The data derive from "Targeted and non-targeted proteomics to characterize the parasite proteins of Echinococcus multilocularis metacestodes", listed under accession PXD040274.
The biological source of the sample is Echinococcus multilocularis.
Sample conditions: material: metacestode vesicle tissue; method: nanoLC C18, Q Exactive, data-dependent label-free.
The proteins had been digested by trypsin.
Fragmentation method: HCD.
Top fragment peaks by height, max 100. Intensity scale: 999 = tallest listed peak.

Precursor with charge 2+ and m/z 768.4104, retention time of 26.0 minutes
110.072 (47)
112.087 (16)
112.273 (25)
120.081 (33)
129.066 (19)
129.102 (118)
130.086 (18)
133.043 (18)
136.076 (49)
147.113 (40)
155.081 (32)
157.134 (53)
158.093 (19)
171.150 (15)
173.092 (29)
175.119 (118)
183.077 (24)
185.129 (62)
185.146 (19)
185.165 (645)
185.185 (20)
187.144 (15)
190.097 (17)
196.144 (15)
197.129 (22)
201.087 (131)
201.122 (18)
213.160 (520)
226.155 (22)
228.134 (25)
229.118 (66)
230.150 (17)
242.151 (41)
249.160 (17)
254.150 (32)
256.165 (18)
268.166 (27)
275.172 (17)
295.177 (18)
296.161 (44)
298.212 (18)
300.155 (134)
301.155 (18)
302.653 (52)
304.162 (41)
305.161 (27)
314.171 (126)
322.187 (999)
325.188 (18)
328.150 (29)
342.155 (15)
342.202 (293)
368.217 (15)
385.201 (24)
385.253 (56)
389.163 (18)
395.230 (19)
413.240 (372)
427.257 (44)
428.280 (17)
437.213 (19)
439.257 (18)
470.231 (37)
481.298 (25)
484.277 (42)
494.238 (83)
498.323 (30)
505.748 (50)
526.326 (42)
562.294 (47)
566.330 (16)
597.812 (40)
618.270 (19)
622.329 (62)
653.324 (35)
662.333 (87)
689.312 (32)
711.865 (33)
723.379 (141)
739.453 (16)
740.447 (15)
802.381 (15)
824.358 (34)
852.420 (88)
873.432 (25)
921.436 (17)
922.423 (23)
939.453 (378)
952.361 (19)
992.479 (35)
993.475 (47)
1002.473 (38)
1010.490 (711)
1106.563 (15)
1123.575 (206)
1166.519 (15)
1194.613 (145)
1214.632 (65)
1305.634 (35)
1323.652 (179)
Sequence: LVEAIASETKGDFR (confidence 99%)
Modified residues: none
Molecular formula: C67H110N18O23
Calculated monoisotopic mass: 1534.7991 Da
Intensity explained: 81%
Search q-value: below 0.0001
Taxon: Echinococcus multilocularis
Assigned peaks: y1 at 175.12, y2 at 322.19, y3 at 437.21, y4 at 494.24, y5 at 622.33, y6 at 723.38, y7 at 852.42, y8 at 939.45, y8++ at 470.23, y9 at 1010.49, y9++ at 505.75, y10 at 1123.58, y10++ at 562.29, y11 at 1194.61, y11++ at 597.81, y12 at 1323.65, y12++ at 662.33, y13++ at 711.87, b2 at 213.16, b3 at 342.20, b4 at 413.24, b5 at 526.33, b12 at 1214.63, y1-NH3 at 158.09, y2-NH3 at 305.16, y8-H2O at 921.44, y8-NH3 at 922.42, y9-H2O at 992.48, y12-H2O at 1305.63, y12-H2O++ at 653.32, b4-H2O at 395.23, a2 at 185.17, internal AI-CO at 157.13, internal EA-CO at 173.09, internal EA-H2O at 183.08, internal AI at 185.13, internal EA at 201.09, internal VE-CO at 201.12, internal VE at 229.12, internal TK at 230.15, internal AIA at 256.17, internal EAI-H2O at 296.16, internal VEA at 300.16, internal EAI at 314.17, imm. R-NH3 at 112.09, imm. F at 120.08